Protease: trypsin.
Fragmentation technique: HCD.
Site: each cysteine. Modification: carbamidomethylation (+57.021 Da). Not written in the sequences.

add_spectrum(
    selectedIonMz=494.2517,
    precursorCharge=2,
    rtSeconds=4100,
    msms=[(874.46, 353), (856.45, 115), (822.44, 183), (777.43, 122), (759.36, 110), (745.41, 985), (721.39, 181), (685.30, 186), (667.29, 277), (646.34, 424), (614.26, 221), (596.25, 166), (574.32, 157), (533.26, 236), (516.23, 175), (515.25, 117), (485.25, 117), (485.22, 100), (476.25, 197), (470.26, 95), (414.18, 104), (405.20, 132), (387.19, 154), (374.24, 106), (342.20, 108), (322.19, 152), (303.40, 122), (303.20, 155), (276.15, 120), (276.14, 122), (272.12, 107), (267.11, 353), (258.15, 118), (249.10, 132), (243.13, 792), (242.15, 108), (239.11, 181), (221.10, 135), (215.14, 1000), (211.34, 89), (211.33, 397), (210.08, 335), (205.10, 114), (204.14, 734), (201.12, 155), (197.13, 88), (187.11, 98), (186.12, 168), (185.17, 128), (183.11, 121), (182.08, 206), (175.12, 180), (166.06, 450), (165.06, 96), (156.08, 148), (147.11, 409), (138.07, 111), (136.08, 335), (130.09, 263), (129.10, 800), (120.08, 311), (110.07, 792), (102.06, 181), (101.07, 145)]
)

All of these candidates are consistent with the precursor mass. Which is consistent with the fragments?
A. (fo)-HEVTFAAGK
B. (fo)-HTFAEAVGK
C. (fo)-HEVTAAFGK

It is B, (fo)-HTFAEAVGK. b and y ions that find a matching peak: 4 for A, 13 for B and 4 for C.

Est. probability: 90%
Annotation: 147.11 y1; 204.14 y2; 303.20 y3; 374.24 y4; 574.32 y6; 721.39 y7; 822.44 y8; 166.06 b1; 267.11 b2; 414.18 b3; 485.22 b4; 614.26 b5; 685.30 b6; 129.10 y1-H2O; 130.09 y1-NH3; 186.12 y2-H2O; 187.11 y2-NH3; 249.10 b2-H2O; 596.25 b5-H2O; 667.29 b6-H2O; 138.07 a1; 239.11 a2; 485.25 parent-H2O^2; 272.12 internal AEA; 102.06 E immonium; 110.07 H immonium; 120.08 F immonium